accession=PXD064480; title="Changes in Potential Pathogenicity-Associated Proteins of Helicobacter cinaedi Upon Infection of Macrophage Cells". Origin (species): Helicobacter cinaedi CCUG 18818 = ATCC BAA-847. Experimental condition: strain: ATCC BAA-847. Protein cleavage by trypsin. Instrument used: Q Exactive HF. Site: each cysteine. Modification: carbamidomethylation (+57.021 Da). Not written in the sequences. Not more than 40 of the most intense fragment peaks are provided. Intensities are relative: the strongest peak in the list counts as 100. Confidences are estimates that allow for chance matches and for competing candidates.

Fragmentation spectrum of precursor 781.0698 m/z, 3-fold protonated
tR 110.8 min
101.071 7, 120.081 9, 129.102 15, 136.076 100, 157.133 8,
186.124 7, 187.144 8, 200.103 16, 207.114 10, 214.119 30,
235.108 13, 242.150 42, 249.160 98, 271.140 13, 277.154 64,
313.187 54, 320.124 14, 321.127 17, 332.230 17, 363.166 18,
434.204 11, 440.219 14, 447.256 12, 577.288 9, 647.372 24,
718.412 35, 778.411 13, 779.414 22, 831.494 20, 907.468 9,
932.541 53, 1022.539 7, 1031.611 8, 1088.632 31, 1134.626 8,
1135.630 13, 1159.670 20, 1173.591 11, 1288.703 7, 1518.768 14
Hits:
1. YLYAQAIN(deam)DEAGVTLASIDGKK (confidence 0.95)
Formula: C104H165N25O36 | Calculated mass: 2340.1849 Da | Precursor mass error: +1.1 ppm | Share of listed intensity explained: 77% | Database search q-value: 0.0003 | From protein: Large ribosomal subunit protein uL18 (rplR, A0AAI8MM60) | Organism: Helicobacter cinaedi | Residues the ladder does not order: Y1-L2, A4-I7, N8-D9, S17-I18, G20-K22
Fragment ions:
y3 +GKK 332.230
y4 +D 447.256
y6 +SI 647.372
y7 +A 718.412
y8 +L 831.494
y9 +T 932.541
y10 +V 1031.611
y11 +G 1088.632
y12 +A 1159.670
y13 +E 1288.703
y15 +N(deam)D 1518.768
b2 +YL 277.154
b3 +Y 440.219
y1-H2O 129.102
y18-NH3^2 907.468
a2 249.160
internal GK 186.124
internal AQ 200.103
internal YA-CO 207.114
internal YA 235.108
internal AQA 271.140
internal QAI 313.187
internal YAQ 363.166
internal YAQA 434.204
Imm-Q 101.071
Imm-Y 136.076